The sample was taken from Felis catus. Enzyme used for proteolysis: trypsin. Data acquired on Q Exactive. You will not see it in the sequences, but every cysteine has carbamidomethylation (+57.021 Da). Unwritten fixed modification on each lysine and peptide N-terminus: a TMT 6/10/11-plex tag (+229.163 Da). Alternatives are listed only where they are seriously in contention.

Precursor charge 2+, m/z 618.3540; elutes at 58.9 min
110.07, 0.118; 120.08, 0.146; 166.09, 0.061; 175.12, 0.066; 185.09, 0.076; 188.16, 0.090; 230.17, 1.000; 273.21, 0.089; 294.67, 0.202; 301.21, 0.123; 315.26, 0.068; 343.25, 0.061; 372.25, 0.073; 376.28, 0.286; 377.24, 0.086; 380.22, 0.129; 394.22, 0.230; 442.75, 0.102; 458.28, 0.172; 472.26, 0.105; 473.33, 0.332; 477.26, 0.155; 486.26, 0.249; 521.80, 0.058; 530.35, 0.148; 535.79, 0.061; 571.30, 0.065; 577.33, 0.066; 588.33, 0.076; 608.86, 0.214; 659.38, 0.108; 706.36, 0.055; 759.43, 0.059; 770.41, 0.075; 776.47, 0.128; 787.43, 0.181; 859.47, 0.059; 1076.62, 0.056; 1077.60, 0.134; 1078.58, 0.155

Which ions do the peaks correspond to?
immonium F (120.08) | whole tag (230.17) | y1 (376.28) | b1 (377.24) | y2 (473.33) | y3 (530.35) | b3 (577.33) | b4 (706.36) | y6 (859.47)

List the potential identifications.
{"FAEEGPK": "99%"}

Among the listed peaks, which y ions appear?
y1, y2, y3 and y6.

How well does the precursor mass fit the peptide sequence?
The calculated m/z equals 618.3554; accordingly, the error equals -2.3 ppm.

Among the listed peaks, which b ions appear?
b1, b3 and b4.